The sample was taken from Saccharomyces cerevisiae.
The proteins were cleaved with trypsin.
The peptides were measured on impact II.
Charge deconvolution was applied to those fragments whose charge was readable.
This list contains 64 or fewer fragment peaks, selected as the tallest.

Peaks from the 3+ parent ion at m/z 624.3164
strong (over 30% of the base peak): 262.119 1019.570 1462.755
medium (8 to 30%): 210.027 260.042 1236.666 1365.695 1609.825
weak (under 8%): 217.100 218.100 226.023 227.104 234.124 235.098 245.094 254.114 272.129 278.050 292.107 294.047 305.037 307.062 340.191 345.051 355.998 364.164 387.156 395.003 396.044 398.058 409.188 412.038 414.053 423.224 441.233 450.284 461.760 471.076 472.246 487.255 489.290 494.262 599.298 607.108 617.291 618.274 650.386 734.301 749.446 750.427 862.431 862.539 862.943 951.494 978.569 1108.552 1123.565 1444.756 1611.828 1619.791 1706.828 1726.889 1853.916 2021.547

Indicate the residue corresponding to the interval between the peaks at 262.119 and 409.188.
The separation is 147.069, consistent with phenylalanine (F) at residue mass 147.068.

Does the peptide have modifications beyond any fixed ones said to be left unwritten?
Modifications to report: none.

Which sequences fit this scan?
FNFPELTASDLADRFK (prob. 0.99)

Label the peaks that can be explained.
227.104 (internal PE), 234.124 (a2), 245.094 (b2-NH3), 262.119 (b2), 409.188 (b3), 441.233 (internal PELT), 450.284 (y3), 487.255 (internal FPEL), 862.431 (y15^2), 951.494 (y8), 1123.565 (y10), 1236.666 (y11), 1365.695 (y12), 1444.756 (y13-H2O), 1462.755 (y13), 1609.825 (y14), 1706.828 (b15-H2O)

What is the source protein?
Required for respiratory growth protein 9, mitochondrial (RRG9, P40156), residues 94 to 109.

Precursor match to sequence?
The mass error is +0.7 ppm, as the calculated m/z is 624.3160.

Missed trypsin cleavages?
Yes, 1; the enzyme did not cut after R14.

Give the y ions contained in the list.
y3, y8, y10, y11, y12, y13, y14 and y15.